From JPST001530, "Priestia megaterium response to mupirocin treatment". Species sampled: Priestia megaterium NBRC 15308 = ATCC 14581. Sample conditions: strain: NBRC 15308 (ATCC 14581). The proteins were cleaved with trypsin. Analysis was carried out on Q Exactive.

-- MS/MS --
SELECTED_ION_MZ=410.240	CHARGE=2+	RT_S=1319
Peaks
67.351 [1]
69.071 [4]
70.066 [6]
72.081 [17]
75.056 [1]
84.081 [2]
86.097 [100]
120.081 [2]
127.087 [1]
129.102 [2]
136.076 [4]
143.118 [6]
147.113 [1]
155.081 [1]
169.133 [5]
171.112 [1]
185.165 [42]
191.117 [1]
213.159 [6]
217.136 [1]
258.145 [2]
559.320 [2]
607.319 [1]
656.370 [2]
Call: IVAFNQK (medium)
Measured neutral mass: 818.465 Da
Peak labels: 72.081: immonium V; 84.081: immonium K-NH3; 86.097: immonium L/I; 120.081: immonium F; 129.102: y1-H2O; 143.118: int(VA-CO); 147.113: y1; 171.112: int(VA); 185.165: a2; 213.159: b2; 258.145: y2-NH3; 607.319: y5